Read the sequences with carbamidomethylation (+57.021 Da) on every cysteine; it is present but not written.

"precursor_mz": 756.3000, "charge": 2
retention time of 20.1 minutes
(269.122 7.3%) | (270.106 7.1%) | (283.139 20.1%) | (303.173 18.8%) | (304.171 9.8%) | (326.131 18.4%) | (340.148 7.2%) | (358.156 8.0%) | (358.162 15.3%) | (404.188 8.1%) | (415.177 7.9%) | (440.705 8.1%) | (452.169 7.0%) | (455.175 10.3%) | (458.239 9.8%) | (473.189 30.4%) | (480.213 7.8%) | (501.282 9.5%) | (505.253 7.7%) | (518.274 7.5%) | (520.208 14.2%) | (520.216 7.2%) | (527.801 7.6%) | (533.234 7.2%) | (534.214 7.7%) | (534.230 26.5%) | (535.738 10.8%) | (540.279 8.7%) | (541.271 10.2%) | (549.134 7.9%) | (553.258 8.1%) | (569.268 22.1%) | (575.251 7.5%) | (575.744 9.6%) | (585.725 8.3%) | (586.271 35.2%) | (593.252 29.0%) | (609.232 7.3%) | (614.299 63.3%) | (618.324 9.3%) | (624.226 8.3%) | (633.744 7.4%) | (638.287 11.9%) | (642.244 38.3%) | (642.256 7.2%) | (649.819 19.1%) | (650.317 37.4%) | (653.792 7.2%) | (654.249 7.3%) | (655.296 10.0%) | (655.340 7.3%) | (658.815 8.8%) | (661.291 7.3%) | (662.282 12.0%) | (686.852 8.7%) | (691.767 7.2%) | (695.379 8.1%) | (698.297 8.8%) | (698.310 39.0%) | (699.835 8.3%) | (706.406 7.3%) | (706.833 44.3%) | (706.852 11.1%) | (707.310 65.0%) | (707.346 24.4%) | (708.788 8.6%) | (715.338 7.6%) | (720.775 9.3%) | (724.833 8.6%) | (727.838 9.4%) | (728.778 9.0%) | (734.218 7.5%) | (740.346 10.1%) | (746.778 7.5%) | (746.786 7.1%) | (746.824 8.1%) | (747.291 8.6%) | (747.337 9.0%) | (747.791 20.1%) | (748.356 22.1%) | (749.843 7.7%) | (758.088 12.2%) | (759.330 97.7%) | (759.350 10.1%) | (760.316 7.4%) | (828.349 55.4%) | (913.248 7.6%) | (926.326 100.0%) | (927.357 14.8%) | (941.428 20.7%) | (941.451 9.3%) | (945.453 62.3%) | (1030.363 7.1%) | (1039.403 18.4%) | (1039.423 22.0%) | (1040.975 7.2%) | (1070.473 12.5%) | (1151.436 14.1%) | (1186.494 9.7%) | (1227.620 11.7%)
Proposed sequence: EVDEIS[+79.9663]PEDDQR (99%)
PTMs: phosphorylation on S6; Monoisotopic mass: 1510.5825 Da; Error: +2.0 ppm; Matched intensity: 42%; Protein match: RNA-binding protein 15 (RBM15, Q96T37); Location: 360-371; Order taken from the database: D3-E4, Q11-R12
Fragment assignments:
  926.326 y7
  759.330 y6
  707.310 precursor-98(2+)
  828.349 y7-98
  642.244 y10(2+)
  586.271 b5
  473.189 b4
  593.252 y10-98(2+)
  941.428 y8-98
  747.791 precursor-17(2+)
  303.173 y2
  326.131 b3-18
  1039.403 y8
  358.162 internal-DEI
  520.208 y8(2+)
  1151.436 y9-17
  1070.473 y9-98
  662.282 y5
  535.738 y9-98(2+)
  455.175 b4-18
  655.296 b6-98
  747.291 precursor-18(2+)
  691.767 y11(2+)
  340.148 internal-DEI-18
  533.234 y4

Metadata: The sample was taken from Homo sapiens. Sample details: strain: HEK293T; material: cell lysate; extract: TiO2 phosphopeptide enrichment. Cleaved with trypsin.